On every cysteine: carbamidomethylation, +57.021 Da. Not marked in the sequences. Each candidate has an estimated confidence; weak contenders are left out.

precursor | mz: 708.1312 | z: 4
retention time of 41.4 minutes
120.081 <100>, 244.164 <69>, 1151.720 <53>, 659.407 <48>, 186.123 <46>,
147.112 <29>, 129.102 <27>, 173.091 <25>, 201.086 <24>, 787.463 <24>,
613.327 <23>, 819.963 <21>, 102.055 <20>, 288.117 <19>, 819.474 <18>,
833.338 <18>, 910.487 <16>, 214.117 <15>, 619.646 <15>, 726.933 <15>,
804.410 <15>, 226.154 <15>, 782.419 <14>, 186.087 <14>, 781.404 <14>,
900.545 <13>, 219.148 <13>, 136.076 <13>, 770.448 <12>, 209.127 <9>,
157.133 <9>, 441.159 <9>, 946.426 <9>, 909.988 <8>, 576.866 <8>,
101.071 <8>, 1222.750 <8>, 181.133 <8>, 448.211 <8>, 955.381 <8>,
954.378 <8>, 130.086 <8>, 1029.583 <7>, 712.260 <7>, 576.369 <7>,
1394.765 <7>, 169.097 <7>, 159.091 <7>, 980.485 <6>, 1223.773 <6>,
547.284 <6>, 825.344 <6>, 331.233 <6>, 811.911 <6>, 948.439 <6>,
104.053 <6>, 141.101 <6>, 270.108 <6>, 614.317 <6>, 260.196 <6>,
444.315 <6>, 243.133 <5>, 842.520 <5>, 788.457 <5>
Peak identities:
147.11  y1 +K
244.16  y2 +P
842.52  y7
1151.72  y10 +PLV
576.37  y10++
1222.75  y11 +A
726.93  y13++ +TE
819.47  y15++ +GQ
201.09  b2 +AE
288.12  b3 +S
833.34  b9
946.43  b10 +I
129.10  y1-H2O
130.09  y1-NH3
226.15  y2-H2O
270.11  b3-H2O
173.09  a2
141.10  int(AP-CO)
169.10  int(AP)
186.09  int(AN)
214.12  int(AAA)
101.07  Imm-Q
102.06  Imm-E
104.05  Imm-M
120.08  Imm-F
576.87  y10++ iso1
Best hit: AESMSAAANIFVGQTEAPLVVRPFVPK, 0.90
PTMs: none | Error: +2.2 ppm | Backbone bonds with an ion: 11 of 26 | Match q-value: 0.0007 | Source protein: Nucleoside permease (VC_2352, Q9KPL5) | Protein positions: 141-167 | Species: Vibrio cholerae | Measured neutral mass: 2828.496 Da

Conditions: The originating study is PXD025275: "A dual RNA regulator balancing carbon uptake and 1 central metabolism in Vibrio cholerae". The sample was prepared from Vibrio cholerae O1 biovar El Tor str. N16961. Peptides were generated by digestion with trypsin. Which instrument and fragmentation? Q Exactive Plus and HCD.